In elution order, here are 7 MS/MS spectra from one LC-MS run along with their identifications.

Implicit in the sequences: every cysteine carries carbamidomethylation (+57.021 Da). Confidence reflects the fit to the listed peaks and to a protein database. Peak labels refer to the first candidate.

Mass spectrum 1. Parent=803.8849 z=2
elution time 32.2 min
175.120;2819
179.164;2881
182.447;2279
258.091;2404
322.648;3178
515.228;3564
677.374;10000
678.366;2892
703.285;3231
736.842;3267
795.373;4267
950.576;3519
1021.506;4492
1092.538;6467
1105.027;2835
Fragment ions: 677.37 -> y5; 1021.51 -> y8; 1092.54 -> y9; 258.09 -> b2; 515.23 -> b5; 795.37 -> parent-17^2
Possible identities:
  CPTGVATQDPNYRK (90%)

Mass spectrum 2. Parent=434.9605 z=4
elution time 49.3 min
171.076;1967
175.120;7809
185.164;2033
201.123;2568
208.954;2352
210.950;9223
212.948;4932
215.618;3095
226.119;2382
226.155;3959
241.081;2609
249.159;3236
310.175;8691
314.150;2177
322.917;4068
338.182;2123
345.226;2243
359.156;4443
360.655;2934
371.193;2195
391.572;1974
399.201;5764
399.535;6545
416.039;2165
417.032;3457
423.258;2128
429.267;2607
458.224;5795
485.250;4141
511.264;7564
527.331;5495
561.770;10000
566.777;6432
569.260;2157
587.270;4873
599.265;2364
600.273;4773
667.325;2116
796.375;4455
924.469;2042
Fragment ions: 310.18 -> y2; 423.26 -> y3; 667.33 -> y5; 796.38 -> y6; 924.47 -> y7; 511.26 -> y8^2; 359.16 -> b3; 458.22 -> b4; 587.27 -> b5; 600.27 -> b10^2; 566.78 -> y9-18^2; 226.12 -> b2-18; 171.08 -> b3-18^2; 569.26 -> b5-18; 599.27 -> internal-PKEED
Possible identities:
  DKDVEEPKEEDIYK (99%)

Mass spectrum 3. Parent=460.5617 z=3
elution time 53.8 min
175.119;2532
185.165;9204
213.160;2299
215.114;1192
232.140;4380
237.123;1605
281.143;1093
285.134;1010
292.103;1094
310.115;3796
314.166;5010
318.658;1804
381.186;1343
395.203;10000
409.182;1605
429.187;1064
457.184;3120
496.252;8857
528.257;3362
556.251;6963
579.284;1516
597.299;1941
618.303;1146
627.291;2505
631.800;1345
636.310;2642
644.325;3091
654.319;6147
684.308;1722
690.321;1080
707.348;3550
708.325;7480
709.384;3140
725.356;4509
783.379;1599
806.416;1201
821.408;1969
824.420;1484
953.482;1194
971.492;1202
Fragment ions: 175.12 -> y1; 232.14 -> y2; 395.20 -> y3; 496.25 -> y4; 597.30 -> y5; 654.32 -> y6; 725.36 -> y7; 824.42 -> y8; 971.49 -> y9; 409.18 -> b4; 556.25 -> b5; 783.38 -> b8; 215.11 -> y2-17; 579.28 -> y5-18; 636.31 -> y6-18; 318.66 -> y6-18^2; 707.35 -> y7-18; 708.33 -> y7-17; 806.42 -> y8-18; 953.48 -> y9-18; 631.80 -> y12-18^2; 381.19 -> a4; 528.26 -> a5; 285.13 -> internal-HF; 310.12 -> internal-GDH; 457.18 -> internal-GDHF
Possible identities:
  VGDHFVAGTTYGR (99%)

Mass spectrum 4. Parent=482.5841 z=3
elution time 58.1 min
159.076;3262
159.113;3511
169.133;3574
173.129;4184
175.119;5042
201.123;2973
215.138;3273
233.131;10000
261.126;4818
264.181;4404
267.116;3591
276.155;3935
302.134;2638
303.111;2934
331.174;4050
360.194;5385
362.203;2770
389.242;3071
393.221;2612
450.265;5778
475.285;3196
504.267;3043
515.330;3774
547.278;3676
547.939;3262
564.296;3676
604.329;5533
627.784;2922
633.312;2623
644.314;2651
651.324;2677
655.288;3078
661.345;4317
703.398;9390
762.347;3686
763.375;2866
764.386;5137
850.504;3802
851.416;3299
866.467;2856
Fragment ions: 276.16 -> y2; 389.24 -> y3; 504.27 -> y4; 633.31 -> y5; 762.35 -> y6
Possible identities:
  LKEALEEEDLEK (90%)

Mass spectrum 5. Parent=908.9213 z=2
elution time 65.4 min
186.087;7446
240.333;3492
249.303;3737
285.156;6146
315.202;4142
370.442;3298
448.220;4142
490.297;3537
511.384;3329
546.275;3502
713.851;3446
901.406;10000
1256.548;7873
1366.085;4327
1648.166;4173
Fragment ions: 315.20 -> y3; 546.28 -> y5; 901.41 -> y8; 1256.55 -> y11; 186.09 -> b2; 285.16 -> b3; 448.22 -> b4
Possible identities:
  ANVYLMSHPEEACPAK (90%)

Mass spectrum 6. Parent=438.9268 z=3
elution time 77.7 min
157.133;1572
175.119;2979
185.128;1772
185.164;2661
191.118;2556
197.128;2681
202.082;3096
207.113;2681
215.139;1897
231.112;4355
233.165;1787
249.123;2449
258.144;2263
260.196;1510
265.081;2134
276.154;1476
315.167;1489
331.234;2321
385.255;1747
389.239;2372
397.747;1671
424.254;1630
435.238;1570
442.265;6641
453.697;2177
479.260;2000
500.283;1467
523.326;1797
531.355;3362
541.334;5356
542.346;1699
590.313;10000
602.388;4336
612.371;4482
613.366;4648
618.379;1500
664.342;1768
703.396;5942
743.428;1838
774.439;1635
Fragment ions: 276.15 -> y2; 389.24 -> y3; 590.31 -> y5; 703.40 -> y6; 774.44 -> y7; 442.27 -> b4; 541.33 -> b5; 612.37 -> b6; 258.14 -> y2-18; 424.25 -> b4-18; 523.33 -> b5-18; 157.13 -> internal-AL-28; 185.13 -> internal-AL; 202.08 -> internal-SN; 315.17 -> internal-LSN
Possible identities:
  KALEVALSNIEK (99%)

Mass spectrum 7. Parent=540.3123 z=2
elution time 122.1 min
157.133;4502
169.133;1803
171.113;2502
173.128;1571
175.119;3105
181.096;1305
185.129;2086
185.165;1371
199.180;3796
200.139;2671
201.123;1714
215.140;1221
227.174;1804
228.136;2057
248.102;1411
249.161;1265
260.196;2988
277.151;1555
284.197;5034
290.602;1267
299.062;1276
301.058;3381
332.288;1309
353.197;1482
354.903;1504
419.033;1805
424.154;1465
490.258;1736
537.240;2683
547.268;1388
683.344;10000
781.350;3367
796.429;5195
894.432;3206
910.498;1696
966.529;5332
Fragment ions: 260.20 -> y2; 683.34 -> y5; 796.43 -> y6; 966.53 -> y8; 171.11 -> b2; 284.20 -> b3; 424.15 -> internal-YME; 537.24 -> internal-IYME
Possible identities:
  LGLIYMEIK (99%)

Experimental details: The sample was obtained from Aquifex aeolicus. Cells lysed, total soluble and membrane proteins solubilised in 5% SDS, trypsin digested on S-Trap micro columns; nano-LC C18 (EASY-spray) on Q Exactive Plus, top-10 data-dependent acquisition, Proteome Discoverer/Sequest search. Recorded for this sample: strain: VF5; material: cells; medium: SME mineral medium with H2/CO2 and thiosulfate; time: late exponential phase; extract: soluble fraction. The protease here was trypsin. Precursor fragmentation: HCD.